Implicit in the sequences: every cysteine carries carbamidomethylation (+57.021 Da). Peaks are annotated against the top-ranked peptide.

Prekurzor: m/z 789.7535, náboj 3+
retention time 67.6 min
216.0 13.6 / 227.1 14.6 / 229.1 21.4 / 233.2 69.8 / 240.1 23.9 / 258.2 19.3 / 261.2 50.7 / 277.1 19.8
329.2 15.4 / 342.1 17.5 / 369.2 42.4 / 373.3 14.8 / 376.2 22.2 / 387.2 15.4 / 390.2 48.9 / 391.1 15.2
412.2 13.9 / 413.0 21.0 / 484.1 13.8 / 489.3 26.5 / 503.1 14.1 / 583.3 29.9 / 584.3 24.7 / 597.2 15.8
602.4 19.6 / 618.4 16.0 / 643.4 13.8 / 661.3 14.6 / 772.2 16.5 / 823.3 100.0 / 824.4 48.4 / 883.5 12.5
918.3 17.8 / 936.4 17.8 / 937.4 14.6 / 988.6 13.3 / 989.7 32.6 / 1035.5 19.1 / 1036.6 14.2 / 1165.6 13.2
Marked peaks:
- 369.2: y3+
- 484.1: y4+
- 597.2: y5+
- 823.3: y7+
- 412.2: y7++
- 936.4: y8+
- 1035.5: y9+
- 883.5: y15++
- 989.7: y17++
- 261.2: b2+
- 390.2: b3+
- 489.3: b4+
- 602.4: b5+
- 233.2: a2+
- 583.3: y10++ or y15-H2O+++
- 391.1: b3+ 13C
- 824.4: y7+ 13C
- 1036.6: y9+ 13C
Best candidate: IFEVLITNICEVLPELDGHR
Certainty: firm, 99%
PTMs: only the fixed ones
Molecular formula: C106H171N27O32S
Explained intensity: 61%
Bonds covered: 10 of 19
From protein: Polyketide biosynthesis acyl-carrier-protein AcpK (acpK, Q7PC63)
Location: 6-25
Protein's organism: Bacillus subtilis
Measured neutral mass: 2366.239 Da
Order taken from the database: I1-F2, I6-E11, P14-E15, G18-R20

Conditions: Source organism: Bacillus subtilis subsp. subtilis NCIB 3610 = ATCC 6051 = DSM 10. Sample conditions: strain: NCIB 3610; material: pellicle biofilm cells; time: 32 h. Proteolysis was carried out with trypsin. The experiment used HCD for fragmentation. Fragment masses are of low resolution, good to about 0.5 m/z.